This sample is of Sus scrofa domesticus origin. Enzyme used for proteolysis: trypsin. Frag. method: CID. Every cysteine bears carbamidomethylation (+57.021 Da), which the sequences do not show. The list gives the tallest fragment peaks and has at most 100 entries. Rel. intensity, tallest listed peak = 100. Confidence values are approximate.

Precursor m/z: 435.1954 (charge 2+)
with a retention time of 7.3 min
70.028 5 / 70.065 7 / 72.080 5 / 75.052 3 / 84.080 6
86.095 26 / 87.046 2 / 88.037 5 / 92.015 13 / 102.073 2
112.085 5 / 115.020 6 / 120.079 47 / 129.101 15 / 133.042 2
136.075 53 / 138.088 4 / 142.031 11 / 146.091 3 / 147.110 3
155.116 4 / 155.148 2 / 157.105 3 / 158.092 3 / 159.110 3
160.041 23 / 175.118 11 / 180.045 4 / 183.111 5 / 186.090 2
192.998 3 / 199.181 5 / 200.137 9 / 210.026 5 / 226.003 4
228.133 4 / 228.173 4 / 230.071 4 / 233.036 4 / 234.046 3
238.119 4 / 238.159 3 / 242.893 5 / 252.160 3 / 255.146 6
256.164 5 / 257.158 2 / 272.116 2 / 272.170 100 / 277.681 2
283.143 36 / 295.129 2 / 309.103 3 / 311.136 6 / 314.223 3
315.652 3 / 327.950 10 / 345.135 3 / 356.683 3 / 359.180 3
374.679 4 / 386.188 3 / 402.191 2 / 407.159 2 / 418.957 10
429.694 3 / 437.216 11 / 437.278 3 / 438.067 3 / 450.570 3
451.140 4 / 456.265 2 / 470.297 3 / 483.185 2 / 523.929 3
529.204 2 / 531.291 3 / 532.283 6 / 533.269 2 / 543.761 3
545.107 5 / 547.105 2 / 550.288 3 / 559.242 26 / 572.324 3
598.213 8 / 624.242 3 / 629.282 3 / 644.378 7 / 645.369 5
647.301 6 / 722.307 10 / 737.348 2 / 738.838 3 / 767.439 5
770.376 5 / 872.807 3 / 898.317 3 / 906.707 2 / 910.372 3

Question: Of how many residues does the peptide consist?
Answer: Length: 7 residues.

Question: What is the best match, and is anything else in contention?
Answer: FYGDDPR (confidence 0.95)

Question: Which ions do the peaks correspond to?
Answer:
70.07	imm. P
112.09	imm. R-NH3
120.08	imm. F
136.08	imm. Y
158.09	y1-NH3
175.12	y1
255.15	y2-NH3
272.17	y2
283.14	a2
311.14	b2
451.14	int YGDD
483.19	b4
559.24	y5
598.21	b5
722.31	y6

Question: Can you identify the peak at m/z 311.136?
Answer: You are looking at b2 at m/z 311.136, which corresponds to the first 2 residues (FY), charge 1+.

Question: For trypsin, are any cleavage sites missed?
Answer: The peptide contains none.